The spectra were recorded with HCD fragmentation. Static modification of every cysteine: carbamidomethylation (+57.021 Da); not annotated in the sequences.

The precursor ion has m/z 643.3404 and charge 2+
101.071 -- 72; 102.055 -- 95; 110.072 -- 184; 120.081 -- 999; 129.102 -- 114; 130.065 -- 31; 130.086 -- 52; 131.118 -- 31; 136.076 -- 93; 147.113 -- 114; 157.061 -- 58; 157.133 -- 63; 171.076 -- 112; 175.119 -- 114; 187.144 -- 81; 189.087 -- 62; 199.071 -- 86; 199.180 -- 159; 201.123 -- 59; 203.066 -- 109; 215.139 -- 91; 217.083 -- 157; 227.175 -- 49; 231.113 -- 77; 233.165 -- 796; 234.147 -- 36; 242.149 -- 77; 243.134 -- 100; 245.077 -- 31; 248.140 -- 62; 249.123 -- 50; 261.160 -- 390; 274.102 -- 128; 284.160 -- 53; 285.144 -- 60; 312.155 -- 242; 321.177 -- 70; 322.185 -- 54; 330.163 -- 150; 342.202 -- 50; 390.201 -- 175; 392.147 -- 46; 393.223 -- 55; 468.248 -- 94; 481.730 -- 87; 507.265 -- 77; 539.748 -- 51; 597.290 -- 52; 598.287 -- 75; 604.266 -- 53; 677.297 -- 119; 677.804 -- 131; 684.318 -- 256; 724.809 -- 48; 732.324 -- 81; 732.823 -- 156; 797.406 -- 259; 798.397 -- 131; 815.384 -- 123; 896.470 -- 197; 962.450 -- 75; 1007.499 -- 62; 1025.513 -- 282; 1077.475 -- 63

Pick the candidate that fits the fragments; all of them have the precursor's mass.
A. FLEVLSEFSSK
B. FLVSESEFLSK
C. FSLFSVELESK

Candidate A.

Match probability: 0.99
Fragment ions: {"y1": 147.11, "y2": 234.15, "y3": 321.18, "y4": 468.25, "y5": 597.29, "y6": 684.32, "y7": 797.41, "y8": 896.47, "y9": 1025.51, "b2": 261.16, "b3": 390.20, "y1-H2O": 129.10, "y1-NH3": 130.09, "y9-H2O": 1007.50, "a2": 233.17, "internal SE-CO": 189.09, "internal SE-H2O": 199.07, "internal LS": 201.12, "internal LE-CO": 215.14, "internal SE": 217.08, "internal LE": 243.13, "internal LSE-H2O": 312.16, "internal LSE": 330.16, "internal LEV": 342.20, "imm E": 102.06, "imm F": 120.08}